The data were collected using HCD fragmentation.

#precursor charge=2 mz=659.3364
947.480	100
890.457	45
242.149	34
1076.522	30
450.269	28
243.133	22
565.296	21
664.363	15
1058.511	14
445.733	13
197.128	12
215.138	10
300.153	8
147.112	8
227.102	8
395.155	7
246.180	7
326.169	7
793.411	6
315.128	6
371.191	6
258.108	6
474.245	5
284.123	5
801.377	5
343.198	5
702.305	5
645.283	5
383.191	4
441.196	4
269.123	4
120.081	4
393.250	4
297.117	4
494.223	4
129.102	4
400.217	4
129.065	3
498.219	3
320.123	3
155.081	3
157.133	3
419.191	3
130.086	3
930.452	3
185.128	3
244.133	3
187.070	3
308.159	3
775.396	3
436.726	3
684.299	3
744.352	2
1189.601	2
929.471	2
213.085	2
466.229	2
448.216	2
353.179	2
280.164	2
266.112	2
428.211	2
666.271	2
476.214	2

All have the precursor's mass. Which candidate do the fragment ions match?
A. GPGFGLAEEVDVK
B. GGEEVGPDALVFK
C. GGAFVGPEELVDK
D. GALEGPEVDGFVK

GALEGPEVDGFVK, labeled D.

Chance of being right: 0.99
Annotated peaks: 147.112 = y1 +K; 246.180 = y2 +V; 393.250 = y3 +F; 450.269 = y4 +G; 565.296 = y5 +D; 664.363 = y6 +V; 793.411 = y7 +E; 890.457 = y8 +P; 445.733 = y8^2; 947.480 = y9 +G; 474.245 = y9^2; 1076.522 = y10 +E; 1189.601 = y11 +L; 129.065 = b2 +GA; 242.149 = b3 +L; 371.191 = b4 +E; 428.211 = b5 +G; 129.102 = y1-H2O; 130.086 = y1-NH3; 775.396 = y7-H2O; 436.726 = y8-H2O^2; 929.471 = y9-H2O; 930.452 = y9-NH3; 1058.511 = y10-H2O; 353.179 = b4-H2O; 343.198 = a4; 400.217 = a5; 155.081 = int(GP); 157.133 = int(AL-CO); 185.128 = int(AL); 187.070 = int(EG); 215.138 = int(LE-CO); 227.102 = int(PE); 243.133 = int(LE); 266.112 = int(EGP-H2O); 284.123 = int(EGP); 300.153 = int(LEG); 308.159 = int(PEV-H2O); 320.123 = int(DGF); 326.169 = int(PEV); 383.191 = int(GPEV); 419.191 = int(VDGF); 441.196 = int(PEVD); 498.219 = int(PEVDG); 645.283 = int(PEVDGF); 120.081 = imm. F